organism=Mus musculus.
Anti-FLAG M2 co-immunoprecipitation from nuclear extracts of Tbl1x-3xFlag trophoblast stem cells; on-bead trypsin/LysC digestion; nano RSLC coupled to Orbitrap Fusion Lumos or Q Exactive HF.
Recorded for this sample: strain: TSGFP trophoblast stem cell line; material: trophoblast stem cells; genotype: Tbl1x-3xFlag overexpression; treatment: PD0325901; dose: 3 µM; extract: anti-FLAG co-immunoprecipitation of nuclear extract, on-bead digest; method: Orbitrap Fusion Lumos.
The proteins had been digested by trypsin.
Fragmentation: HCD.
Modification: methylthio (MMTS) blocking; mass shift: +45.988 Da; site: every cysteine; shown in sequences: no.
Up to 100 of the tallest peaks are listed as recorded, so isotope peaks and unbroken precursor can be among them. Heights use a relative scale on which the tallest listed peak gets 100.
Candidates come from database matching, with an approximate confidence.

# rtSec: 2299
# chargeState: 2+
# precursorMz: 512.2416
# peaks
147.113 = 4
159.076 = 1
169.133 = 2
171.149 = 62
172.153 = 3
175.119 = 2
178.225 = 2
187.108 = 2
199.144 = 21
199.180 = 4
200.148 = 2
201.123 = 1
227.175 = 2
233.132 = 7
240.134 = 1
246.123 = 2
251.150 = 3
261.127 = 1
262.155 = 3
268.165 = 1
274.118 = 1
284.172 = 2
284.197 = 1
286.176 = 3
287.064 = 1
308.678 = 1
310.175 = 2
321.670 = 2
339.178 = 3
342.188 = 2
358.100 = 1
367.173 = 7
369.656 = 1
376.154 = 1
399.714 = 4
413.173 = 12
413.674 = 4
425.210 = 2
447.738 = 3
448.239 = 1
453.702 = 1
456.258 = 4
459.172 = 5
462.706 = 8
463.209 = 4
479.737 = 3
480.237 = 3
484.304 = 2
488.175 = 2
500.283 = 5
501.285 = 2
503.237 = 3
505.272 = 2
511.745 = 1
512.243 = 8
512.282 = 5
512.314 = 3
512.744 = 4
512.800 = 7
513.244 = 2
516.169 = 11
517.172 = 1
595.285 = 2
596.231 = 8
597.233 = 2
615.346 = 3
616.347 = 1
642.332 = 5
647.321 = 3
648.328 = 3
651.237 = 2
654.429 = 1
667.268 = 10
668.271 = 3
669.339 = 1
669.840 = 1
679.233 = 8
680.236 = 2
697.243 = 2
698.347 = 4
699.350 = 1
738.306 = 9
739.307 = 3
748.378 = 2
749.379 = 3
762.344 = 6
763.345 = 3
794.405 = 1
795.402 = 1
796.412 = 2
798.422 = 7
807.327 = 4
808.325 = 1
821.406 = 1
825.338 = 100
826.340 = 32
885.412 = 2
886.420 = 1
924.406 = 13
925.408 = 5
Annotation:
| m/z | ion |
|---|---|
| 147.113 | y1 |
| 159.076 | internal SA |
| 171.149 | a2 |
| 172.153 | a2 isotope |
| 187.108 | internal VS |
| 199.144 | b2 |
| 200.148 | b2 isotope |
| 268.165 | b3-H2O |
| 286.176 | b3 |
| 287.064 | internal HC |
| 310.175 | y2 |
| 358.100 | internal AHC |
| 367.173 | internal SAAH |
| 369.656 | y6^2 |
| 413.173 | y7^2 |
| 413.674 | y7^2 isotope |
| 453.702 | y8-H2O^2 |
| 459.172 | y3 |
| 462.706 | y8^2 |
| 463.209 | y8^2 isotope |
| 503.237 | precursor-H2O^2 |
| 512.243 | precursor^2 |
| 512.744 | precursor^2 isotope |
| 513.244 | precursor^2 2nd isotope |
| 596.231 | y4 |
| 597.233 | y4 isotope |
| 667.268 | y5 |
| 668.271 | y5 isotope |
| 738.306 | y6 |
| 739.307 | y6 isotope |
| 807.327 | y7-H2O |
| 808.325 | y7-H2O isotope |
| 825.338 | y7 |
| 826.340 | y7 isotope |
| 924.406 | y8 |
| 925.408 | y8 isotope |
ID: VVSAAHCYK, probability 99%
Modifications: only the fixed ones; Elemental formula: C44H70N12O12S2; Precursor error: +0.9 ppm; Cleavages seen: 8 of 8; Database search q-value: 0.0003